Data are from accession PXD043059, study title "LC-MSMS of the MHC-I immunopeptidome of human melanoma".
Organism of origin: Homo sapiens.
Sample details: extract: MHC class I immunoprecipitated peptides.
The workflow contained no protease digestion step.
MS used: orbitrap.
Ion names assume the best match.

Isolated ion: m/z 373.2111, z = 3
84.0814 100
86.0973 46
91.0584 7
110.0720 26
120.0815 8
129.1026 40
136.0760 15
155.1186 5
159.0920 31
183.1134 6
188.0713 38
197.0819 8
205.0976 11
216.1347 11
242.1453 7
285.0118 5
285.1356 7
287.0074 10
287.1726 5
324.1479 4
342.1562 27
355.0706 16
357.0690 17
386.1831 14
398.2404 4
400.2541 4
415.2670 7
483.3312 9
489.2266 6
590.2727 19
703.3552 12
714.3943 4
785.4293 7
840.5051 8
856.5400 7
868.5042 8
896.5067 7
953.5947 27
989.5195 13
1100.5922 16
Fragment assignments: y1 at 205.0976; y2 at 342.1562; y3 at 489.2266; y4 at 590.2727; y5 at 703.3552; y8 at 989.5195; b3 at 287.1726; b4 at 415.2670; y2-H2O at 324.1479; b2-NH3 at 183.1134; b4-NH3 at 398.2404; b8-NH3 at 896.5067; TFH internal at 386.1831; ASKI internal at 400.2541; imm K-NH3 at 84.0814; imm L/I at 86.0973; imm H at 110.0720; imm F at 120.0815; imm W at 159.0920
Match: KASKITFHW, probability 99%
Modifications: none; Calculated monoisotopic mass: 1116.6080 Da; Mass error: +3.1 ppm; Matched intensity: 56%; Cleavages seen: 7 of 8; From protein: Receptor-type tyrosine-protein phosphatase zeta (PTPRZ1, P23471); Neutral mass: 1116.611 Da